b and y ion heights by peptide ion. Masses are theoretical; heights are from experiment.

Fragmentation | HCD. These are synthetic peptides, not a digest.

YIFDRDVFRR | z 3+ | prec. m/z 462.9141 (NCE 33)
175.119 / 74 [y1]
239.648 / 4 [y3^2]
277.155 / 11 [b2]
289.182 / 100 [y4^2]
331.220 / 3 [y2]
346.696 / 8 [y5^2]
424.746 / 28 [y6^2]
482.260 / 6 [y7^2]
555.794 / 72 [y8^2]
577.357 / 6 [y4]
606.812 / 4 [b9^2]
612.336 / 38 [y9^2]
692.384 / 6 [y5]
695.351 / 4 [b5]
810.378 / 35 [b6]

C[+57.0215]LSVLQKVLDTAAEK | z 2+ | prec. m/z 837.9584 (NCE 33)
147.113 / 61 [y1]
274.122 / 93 [b2]
276.155 / 35 [y2]
347.193 / 47 [y3]
361.154 / 100 [b3]
418.230 / 18 [y4]
460.222 / 22 [b4]
519.277 / 78 [y5]
551.809 / 5 [y10^2]
573.307 / 28 [b5]
608.351 / 16 [y11^2]
629.347 / 5 [b11^2]
634.304 / 42 [y6]
657.885 / 8 [y12^2]
701.401 / 57 [y13^2]
747.388 / 64 [y7]
829.460 / 57 [b7]
846.457 / 79 [y8]
928.528 / 24 [b8]
974.552 / 84 [y9]
1041.613 / 9 [b9]
1102.610 / 66 [y10]
1156.639 / 23 [b10]
1215.694 / 83 [y11]
1314.763 / 20 [y12]
1401.795 / 34 [y13]

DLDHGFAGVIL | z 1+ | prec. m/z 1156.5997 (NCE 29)
481.204 / 18 [b4]
538.226 / 25 [b5]
676.403 / 5 [y7]
685.294 / 40 [b6]
756.331 / 53 [b7]
813.353 / 50 [b8]
912.421 / 100 [b9]
1025.505 / 60 [b10]

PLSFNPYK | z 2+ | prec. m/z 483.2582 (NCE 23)
147.113 / 5 [y1]
211.144 / 36 [b2]
298.176 / 5 [b3]
407.229 / 6 [y3]
521.272 / 2 [y4]
559.287 / 6 [b5]
668.340 / 7 [y5]
755.372 / 100 [y6]
819.404 / 3 [b7]
868.456 / 30 [y7]

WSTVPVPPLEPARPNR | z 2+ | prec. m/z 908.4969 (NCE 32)
175.119 / 14 [y1]
274.119 / 11 [b2]
375.166 / 16 [b3]
386.215 / 12 [y3]
474.235 / 6 [b4]
525.296 / 5 [y9^2]
571.287 / 4 [b5]
573.823 / 100 [y10^2]
670.356 / 4 [b6]
671.883 / 72 [y12^2]
710.406 / 29 [y6]
721.417 / 17 [y13^2]
771.941 / 13 [y14^2]
815.457 / 11 [y15^2]
839.448 / 2 [y7]
1049.585 / 8 [y9]
1106.588 / 3 [b10]
1146.638 / 46 [y10]
1245.706 / 2 [y11]
1342.759 / 58 [y12]
1430.779 / 6 [b13]
1641.875 / 4 [b15]

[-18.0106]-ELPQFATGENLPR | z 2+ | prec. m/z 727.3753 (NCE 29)
175.119 / 6 [y1]
272.172 / 40 [y2]
322.176 / 7 [b3]
385.256 / 7 [y3]
450.235 / 30 [b4]
499.299 / 11 [y4]
566.791 / 2 [y10^2]
597.303 / 28 [b5]
615.317 / 100 [y11^2]
628.341 / 6 [y5]
668.340 / 9 [b6]
685.363 / 44 [y6]
769.388 / 5 [b7]
786.410 / 68 [y7]
857.448 / 64 [y8]
1004.516 / 52 [y9]
1132.575 / 7 [y10]
1182.579 / 4 [b11]

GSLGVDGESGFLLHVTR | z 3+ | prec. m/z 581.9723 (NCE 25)
145.061 / 3 [b2]
175.119 / 2 [y1]
258.145 / 4 [b3]
276.167 / 4 [y2]
315.166 / 12 [b4]
375.235 / 4 [y3]
414.235 / 8 [b5]
471.780 / 3 [y8^2]
512.294 / 11 [y4]
515.296 / 11 [y9^2]
529.262 / 2 [b6]
579.817 / 4 [y10^2]
608.328 / 33 [y11^2]
625.378 / 7 [y5]
665.841 / 100 [y12^2]
715.375 / 26 [y13^2]
734.875 / 4 [b15^2]
738.462 / 5 [y6]
743.886 / 94 [y14^2]
800.428 / 7 [y15^2]
885.531 / 2 [y7]
942.552 / 3 [y8]
1029.584 / 5 [y9]

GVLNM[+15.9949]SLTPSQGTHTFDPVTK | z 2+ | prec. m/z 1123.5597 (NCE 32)
147.113 / 4 [y1]
157.097 / 6 [b2]
248.160 / 33 [y2]
270.181 / 9 [b3]
347.229 / 5 [y3]
384.224 / 5 [b4]
444.282 / 100 [y4]
531.260 / 9 [b5]
559.309 / 11 [y5]
618.292 / 4 [b6]
706.377 / 6 [y6]
707.852 / 9 [y13^2]
731.376 / 7 [b7]
758.376 / 4 [y14^2]
807.425 / 12 [y7]
832.423 / 6 [b8]
944.484 / 11 [y8]
988.973 / 7 [y18^2]
1045.515 / 6 [y19^2]
1102.553 / 19 [y10]
1230.611 / 5 [y11]
1317.643 / 6 [y12]
1414.696 / 99 [y13]
1515.744 / 32 [y14]
1540.742 / 4 [b15]
1628.828 / 7 [y15]
1715.860 / 6 [y16]
1802.838 / 9 [b17]

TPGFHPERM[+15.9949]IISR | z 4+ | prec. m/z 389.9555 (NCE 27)
175.119 / 9 [y1]
199.108 / 3 [b2]
262.151 / 8 [y2]
270.632 / 2 [b5^2]
339.855 / 42 [y8^3]
375.235 / 8 [y3]
385.541 / 16 [y9^3]
396.231 / 5 [y6^2]
434.564 / 4 [y10^3]
453.571 / 40 [y11^3]
460.753 / 9 [y7^2]
485.922 / 100 [y12^3]
488.319 / 4 [y4]
509.279 / 86 [y8^2]
540.257 / 1 [b5]
577.809 / 18 [y9^2]
651.343 / 7 [y10^2]
679.854 / 24 [y11^2]

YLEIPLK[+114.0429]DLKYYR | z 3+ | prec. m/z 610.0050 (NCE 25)
277.155 / 21 [b2]
371.716 / 2 [y5^2]
406.197 / 19 [b3]
501.246 / 2 [y3]
519.281 / 3 [b4]
550.298 / 1 [y7^2]
606.840 / 1 [y8^2]
629.341 / 1 [y4]
655.367 / 100 [y9^2]
711.909 / 27 [y10^2]
742.425 / 1 [y5]
776.430 / 83 [y11^2]
832.972 / 15 [y12^2]
857.452 / 2 [y6]
1309.726 / 2 [y9]